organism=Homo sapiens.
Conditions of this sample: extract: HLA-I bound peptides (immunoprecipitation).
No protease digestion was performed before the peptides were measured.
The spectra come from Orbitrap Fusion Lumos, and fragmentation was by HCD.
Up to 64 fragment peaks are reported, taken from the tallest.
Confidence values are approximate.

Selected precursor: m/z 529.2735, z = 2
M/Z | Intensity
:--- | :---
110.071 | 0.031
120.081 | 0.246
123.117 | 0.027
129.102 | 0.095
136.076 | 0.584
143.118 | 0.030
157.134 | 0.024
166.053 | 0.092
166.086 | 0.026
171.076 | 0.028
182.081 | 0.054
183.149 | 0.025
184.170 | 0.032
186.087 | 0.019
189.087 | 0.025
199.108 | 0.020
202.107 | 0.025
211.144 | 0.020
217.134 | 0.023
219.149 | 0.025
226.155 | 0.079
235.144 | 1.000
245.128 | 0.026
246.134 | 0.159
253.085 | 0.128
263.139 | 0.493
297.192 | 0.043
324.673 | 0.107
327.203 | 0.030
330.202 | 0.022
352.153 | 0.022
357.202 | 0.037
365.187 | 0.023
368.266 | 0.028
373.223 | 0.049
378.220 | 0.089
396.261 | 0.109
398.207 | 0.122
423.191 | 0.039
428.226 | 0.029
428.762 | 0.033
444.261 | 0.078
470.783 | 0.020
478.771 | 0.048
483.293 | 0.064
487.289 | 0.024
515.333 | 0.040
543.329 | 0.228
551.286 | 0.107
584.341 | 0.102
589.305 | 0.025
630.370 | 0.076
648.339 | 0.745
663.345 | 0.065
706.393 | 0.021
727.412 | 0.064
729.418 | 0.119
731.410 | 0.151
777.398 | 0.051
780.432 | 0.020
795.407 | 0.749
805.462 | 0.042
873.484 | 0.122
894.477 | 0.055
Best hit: YVFPKAVSM[+15.9949]
Probability: 99%
PTMs: oxidation on M9
Error: +1.0 ppm
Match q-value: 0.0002
From protein: Apolipoprotein B-100 (APOB, P04114)
Organism: Homo sapiens
Precursor neutral mass: 1056.532 Da
Stretches of unproven order: none
Fragment annotation:
m/z 120.081: immonium F
m/z 136.076: immonium Y
m/z 166.053: y1
m/z 189.087: y2-CH4SO
m/z 226.155: internal-PK
m/z 235.144: a2
m/z 245.128: b2-H2O
m/z 253.085: y2
m/z 263.139: b2
m/z 297.192: internal-PKA
m/z 324.673: y6++
m/z 352.153: y3
m/z 373.223: internal-FPK
m/z 396.261: internal-PKAV
m/z 398.207: y7++
m/z 423.191: y4
m/z 444.261: internal-FPKA
m/z 483.293: internal-PKAVS
m/z 487.289: y5-CH4SO
m/z 551.286: y5
m/z 584.341: y6-CH4SO
m/z 648.339: y6
m/z 706.393: b6
m/z 731.410: y7-CH4SO
m/z 777.398: y7-H2O
m/z 795.407: y7
m/z 805.462: b7
m/z 894.477: y8